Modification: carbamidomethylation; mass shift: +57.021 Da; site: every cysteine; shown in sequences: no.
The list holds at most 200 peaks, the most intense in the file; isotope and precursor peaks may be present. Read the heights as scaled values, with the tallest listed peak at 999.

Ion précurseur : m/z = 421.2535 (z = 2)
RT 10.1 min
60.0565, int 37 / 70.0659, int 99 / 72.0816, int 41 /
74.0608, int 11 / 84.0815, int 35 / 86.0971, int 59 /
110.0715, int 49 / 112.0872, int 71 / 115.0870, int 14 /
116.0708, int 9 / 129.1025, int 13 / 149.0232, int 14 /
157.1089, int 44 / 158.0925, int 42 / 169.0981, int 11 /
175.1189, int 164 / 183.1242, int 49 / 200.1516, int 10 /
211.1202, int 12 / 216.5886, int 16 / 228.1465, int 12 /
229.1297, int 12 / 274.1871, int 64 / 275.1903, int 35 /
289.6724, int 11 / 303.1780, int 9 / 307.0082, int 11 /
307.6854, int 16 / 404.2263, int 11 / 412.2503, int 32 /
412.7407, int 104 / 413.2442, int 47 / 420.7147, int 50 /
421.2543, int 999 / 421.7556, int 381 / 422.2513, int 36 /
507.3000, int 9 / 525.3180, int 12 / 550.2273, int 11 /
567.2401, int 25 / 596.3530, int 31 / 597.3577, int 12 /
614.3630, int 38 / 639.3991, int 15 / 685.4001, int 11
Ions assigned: 175.12 (y1 +R) | 404.23 (y4 +SAA) | 614.36 (y6 +PL) | 307.69 (y6(2+)) | 685.40 (y7 +A) | 228.15 (b2 +RA) | 525.32 (b5 +PLS) | 596.35 (b6 +A) | 157.11 (y1-H2O) | 158.09 (y1-NH3) | 229.13 (y2-NH3) | 211.12 (b2-NH3) | 507.30 (b5-H2O) | 289.67 (b6-H2O(2+)) | 200.15 (a2) | 412.25 (parent-H2O(2+)) | 412.74 (parent-NH3(2+)) | 421.25 (parent(2+)) | 169.10 (int(AP)) | 70.07 (Imm-P) | 86.10 (Imm-L/I) | 112.09 (Imm-R-NH3) | 413.24 (parent-NH3(2+) isotope) | 421.76 (parent(2+) isotope) | 597.36 (b6 isotope)
Top hit: RAPLSAAR (very strong)
Modified residues: none | Protein match: Acetyltransferase, GNAT family (FRAAL6711, Q0RB54) | Position in protein: 279-286 | Organism: Frankia alni | Measured neutral mass: 840.492 Da | Residues the ladder does not order: P3-L4

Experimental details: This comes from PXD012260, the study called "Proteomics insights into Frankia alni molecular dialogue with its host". Organism of origin: Frankia alni ACN14a. Recorded for this sample: strain: ACN14a. The proteins underwent trypsin digestion. MS instrument: Q Exactive.